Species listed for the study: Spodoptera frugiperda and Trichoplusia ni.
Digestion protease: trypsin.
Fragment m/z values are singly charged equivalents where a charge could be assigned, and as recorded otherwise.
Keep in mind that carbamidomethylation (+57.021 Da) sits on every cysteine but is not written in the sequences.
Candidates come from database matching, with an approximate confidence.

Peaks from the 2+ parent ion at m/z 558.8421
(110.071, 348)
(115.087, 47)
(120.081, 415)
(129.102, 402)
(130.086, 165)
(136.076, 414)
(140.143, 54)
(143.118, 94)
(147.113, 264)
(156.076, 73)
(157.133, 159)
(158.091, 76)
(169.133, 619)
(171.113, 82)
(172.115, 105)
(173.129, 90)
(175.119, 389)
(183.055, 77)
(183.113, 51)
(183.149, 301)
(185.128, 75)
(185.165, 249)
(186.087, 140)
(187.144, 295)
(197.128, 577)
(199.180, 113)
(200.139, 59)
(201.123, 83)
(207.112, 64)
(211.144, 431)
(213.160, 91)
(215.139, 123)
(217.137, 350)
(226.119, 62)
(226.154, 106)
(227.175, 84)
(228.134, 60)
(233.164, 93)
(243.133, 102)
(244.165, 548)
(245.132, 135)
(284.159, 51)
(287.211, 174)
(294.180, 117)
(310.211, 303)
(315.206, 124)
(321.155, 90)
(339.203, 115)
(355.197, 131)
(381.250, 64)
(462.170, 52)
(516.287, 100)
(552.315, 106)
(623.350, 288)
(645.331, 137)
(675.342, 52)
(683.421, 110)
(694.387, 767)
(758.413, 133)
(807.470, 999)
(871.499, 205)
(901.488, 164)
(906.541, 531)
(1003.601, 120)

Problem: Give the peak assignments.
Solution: 175.119 (y1) | 552.315 (y4) | 623.350 (y5) | 694.387 (y6) | 807.470 (y7) | 906.541 (y8) | 1003.601 (y9) | 211.144 (b2) | 310.211 (b3) | 158.091 (y1-NH3) | 321.155 (y2-NH3) | 183.149 (a2) | 381.250 (internal PVIA) | 136.076 (imm Y)

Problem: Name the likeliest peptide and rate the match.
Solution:
#1 LPVIAATIYR | high